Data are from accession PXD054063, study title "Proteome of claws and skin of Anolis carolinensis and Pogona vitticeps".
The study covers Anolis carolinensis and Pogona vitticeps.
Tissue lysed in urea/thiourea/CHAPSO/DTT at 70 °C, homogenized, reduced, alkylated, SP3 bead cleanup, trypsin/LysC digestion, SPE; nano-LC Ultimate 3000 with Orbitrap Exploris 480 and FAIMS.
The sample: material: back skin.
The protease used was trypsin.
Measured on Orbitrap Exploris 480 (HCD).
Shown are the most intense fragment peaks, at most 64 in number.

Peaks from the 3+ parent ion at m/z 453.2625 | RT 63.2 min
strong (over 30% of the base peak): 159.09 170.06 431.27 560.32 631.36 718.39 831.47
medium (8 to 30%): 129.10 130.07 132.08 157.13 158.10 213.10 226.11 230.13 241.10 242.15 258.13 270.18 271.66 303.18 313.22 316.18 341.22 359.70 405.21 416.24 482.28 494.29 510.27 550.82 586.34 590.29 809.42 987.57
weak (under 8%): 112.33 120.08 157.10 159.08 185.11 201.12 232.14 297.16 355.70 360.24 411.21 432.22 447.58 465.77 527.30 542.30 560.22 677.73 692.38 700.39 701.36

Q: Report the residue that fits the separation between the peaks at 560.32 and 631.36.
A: That is a gap of 71.04, so it matches alanine (A) (residue mass 71.04).

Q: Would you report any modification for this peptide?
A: No, none to report.

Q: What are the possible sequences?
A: WALGVISAEAGRK 99%

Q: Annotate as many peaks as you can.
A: y1-H2O+ = 129.10, internal GV = 157.10, internal SA = 159.08, immonium W = 159.09, internal IS = 201.12, a2+ = 230.13, internal ALG = 242.15, b2+ = 258.13, internal LGV = 270.18, y5-H2O++ = 271.66, y6++ = 316.18, internal ALGV = 341.22, y7++ = 359.70, y3+ = 360.24, y8++ = 416.24, y4+ = 431.27, p-NH3+++ = 447.58, y9++ = 465.77, y10++ = 494.29, b5+ = 527.30, y5-H2O+ = 542.30, y11++ = 550.82, y5+ = 560.32, y12++ = 586.34, y6+ = 631.36, y7-NH3+ = 701.36, y7+ = 718.39, y8+ = 831.47, y10+ = 987.57

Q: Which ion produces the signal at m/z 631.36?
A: m/z 631.36 is labelled y6+, which refers to the last 6 residues (AEAGRK), charge 1+.

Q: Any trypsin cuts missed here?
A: 1 missed: after R12.

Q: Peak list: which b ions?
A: b2 and b5.